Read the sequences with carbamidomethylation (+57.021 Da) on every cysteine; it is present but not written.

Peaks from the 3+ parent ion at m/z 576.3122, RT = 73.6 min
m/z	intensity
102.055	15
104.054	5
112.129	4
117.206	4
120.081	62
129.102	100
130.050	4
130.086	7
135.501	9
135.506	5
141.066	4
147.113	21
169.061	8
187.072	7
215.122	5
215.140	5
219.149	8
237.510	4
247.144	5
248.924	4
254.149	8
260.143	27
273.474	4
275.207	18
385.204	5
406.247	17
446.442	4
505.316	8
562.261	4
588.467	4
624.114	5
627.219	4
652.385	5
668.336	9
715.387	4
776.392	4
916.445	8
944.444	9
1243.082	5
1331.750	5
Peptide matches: {"EGLTERFELFVMKK": "90%"}
PTMs: none
Share of listed intensity explained: 77%
Bond coverage: 6 of 13
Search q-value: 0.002
Neutral mass: 1725.915 Da
Residues whose order the peaks leave open: E1-G2, L3-L9
Peak identities: 147.11: y1 | 275.21: y2 | 406.25: y3 | 505.32: y4 | 652.39: y5 | 187.07: b2 | 129.10: y1-H2O | 130.09: y1-NH3 | 169.06: b2-H2O | 668.34: b6-H2O | 944.44: b8-H2O | 102.06: a1 | 215.14: internal LT | 219.15: internal FV-CO | 247.14: internal FV | 260.14: internal MK | 562.26: internal ERFE | 104.05: imm(M) | 120.08: imm(F)

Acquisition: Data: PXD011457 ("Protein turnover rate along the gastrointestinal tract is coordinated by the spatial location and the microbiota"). Sampled organism(s): Mus musculus. The sample: fraction: SAX fraction pH 3. Proteins were digested with trypsin. The technique used to fragment the peptides was HCD.